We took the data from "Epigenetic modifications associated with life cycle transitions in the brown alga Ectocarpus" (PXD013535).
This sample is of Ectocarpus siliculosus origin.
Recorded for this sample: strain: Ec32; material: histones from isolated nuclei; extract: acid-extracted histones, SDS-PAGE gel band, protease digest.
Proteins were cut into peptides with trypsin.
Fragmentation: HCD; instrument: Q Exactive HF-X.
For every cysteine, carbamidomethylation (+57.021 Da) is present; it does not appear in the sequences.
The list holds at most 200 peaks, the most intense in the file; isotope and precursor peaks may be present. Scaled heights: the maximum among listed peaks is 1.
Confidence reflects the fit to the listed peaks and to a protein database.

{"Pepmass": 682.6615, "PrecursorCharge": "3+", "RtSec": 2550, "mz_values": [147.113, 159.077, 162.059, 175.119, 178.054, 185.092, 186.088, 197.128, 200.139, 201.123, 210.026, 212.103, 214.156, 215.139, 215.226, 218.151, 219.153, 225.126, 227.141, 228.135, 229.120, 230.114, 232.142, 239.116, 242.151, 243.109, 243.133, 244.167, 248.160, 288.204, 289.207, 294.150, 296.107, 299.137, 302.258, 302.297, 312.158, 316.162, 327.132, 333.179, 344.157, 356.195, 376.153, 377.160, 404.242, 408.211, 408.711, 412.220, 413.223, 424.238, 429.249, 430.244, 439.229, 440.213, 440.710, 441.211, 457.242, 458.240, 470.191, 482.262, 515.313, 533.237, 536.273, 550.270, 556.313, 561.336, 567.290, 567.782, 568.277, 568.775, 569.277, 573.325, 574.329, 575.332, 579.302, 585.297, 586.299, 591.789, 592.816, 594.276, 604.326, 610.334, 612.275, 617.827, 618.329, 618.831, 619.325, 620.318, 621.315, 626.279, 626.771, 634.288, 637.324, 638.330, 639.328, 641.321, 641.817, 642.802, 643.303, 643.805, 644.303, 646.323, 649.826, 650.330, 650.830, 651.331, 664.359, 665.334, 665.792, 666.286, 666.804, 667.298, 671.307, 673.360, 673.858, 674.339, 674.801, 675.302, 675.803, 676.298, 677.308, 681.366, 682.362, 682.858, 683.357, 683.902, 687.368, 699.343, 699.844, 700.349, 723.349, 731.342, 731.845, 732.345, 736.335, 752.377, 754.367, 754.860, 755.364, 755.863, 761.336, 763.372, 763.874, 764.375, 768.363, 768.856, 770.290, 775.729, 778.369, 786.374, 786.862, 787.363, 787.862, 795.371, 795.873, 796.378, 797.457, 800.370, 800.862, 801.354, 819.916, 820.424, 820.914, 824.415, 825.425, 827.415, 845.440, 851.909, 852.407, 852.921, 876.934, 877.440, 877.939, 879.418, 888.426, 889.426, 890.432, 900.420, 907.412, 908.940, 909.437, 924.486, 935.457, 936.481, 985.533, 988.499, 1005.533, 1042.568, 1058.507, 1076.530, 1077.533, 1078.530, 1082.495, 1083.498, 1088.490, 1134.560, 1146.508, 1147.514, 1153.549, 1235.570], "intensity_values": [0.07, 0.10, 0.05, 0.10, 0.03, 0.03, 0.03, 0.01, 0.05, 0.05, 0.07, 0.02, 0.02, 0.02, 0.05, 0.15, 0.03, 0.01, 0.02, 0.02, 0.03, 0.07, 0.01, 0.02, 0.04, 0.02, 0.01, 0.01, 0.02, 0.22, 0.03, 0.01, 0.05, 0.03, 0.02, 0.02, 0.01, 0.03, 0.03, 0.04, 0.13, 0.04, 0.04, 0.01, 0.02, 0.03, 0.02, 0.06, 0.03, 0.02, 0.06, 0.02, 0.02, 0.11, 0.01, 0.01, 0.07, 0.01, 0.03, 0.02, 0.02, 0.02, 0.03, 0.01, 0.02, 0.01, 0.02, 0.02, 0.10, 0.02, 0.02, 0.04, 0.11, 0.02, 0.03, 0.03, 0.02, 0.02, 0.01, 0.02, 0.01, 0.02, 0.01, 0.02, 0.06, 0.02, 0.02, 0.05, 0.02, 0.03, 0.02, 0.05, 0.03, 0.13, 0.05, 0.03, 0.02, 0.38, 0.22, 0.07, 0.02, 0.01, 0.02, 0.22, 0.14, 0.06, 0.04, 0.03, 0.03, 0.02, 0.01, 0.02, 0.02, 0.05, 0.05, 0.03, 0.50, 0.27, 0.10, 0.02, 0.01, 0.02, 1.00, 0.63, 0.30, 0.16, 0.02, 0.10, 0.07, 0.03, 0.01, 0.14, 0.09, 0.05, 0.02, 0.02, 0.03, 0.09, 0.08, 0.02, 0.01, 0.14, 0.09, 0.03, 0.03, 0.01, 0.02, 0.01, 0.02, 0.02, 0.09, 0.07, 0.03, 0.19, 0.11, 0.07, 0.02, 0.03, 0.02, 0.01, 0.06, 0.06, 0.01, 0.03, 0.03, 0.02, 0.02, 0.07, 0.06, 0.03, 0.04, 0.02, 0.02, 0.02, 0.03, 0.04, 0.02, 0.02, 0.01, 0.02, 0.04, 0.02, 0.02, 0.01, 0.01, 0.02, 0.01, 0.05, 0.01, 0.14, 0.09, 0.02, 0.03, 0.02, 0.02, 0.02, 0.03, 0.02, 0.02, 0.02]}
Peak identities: 175.12 y(1)+, 212.10 y(3)++, 579.30 y(4)+, 879.42 y(7)+, 440.21 y(7)++, 533.24 y(9)++, 626.28 y(11)++, 674.80 y(12)++, 731.34 y(13)++, 795.37 y(14)++, 851.91 y(15)++, 908.94 y(16)++, 159.08 b(2)+, 230.11 b(3)+, 344.16 b(4)+, 457.24 b(5)+, 585.30 b(6)+, 408.21 y(7)-CH4SO++, 594.28 y(11)-CH4SO++, 642.80 y(12)-CH4SO++, 665.79 y(12)-H2O++, 699.34 y(13)-CH4SO++, 763.37 y(14)-CH4SO++, 786.37 y(14)-H2O++, 786.86 y(14)-NH3++, 819.92 y(15)-CH4SO++, 876.93 y(16)-CH4SO++, 900.42 y(16)-NH3++, 935.46 y(17)-H2O++, 327.13 b(4)-NH3+, 439.23 b(5)-H2O+, 567.29 b(6)-H2O+, 568.28 b(6)-NH3+, 316.16 a(4)+, 429.25 a(5)+, 243.11 GAN internal, 356.20 NIQ internal, 470.19 PGEAD internal, 408.71 y(7)-CH4SO++ 13C, 569.28 b(6)-NH3+ 13C, 586.30 b(6)+ 13C, 643.30 y(12)-CH4SO++ 13C, 643.81 y(12)-CH4SO++ 13C2, 644.30 y(12)-CH4SO++ 13C3, 675.30 y(12)++ 13C, 675.80 y(12)++ 13C2, 699.84 y(13)-CH4SO++ 13C, 700.35 y(13)-CH4SO++ 13C2, 731.85 y(13)++ 13C, 732.35 y(13)++ 13C2, 763.87 y(14)-CH4SO++ 13C, 764.38 y(14)-CH4SO++ 13C2, 787.36 y(14)-NH3++ 13C, 787.86 y(14)-NH3++ 13C2, 795.87 y(14)++ 13C, 796.38 y(14)++ 13C2, 820.42 y(15)-CH4SO++ 13C, 852.41 y(15)++ 13C, 877.44 y(16)-CH4SO++ 13C, 877.94 y(16)-CH4SO++ 13C2, 909.44 y(16)++ 13C
Peptide call: TGANIQIPGEADANDRTM[+15.9949]R - 0.99
Chemical formula: C81H136N28O32S
Calculated mass: 2044.9596 Da
Mass error: +1.5 ppm
Share of listed intensity explained: 40%
Source protein: K Homology domain-containing protein (Esi_0159_0027, D7FLD4)
Protein positions: 353-371
Organism: Ectocarpus siliculosus
Neutral mass: 2044.963 Da
Order not shown by the fragments: T1-G2, G9-E10, A11-D12, A13-D15, T17-M18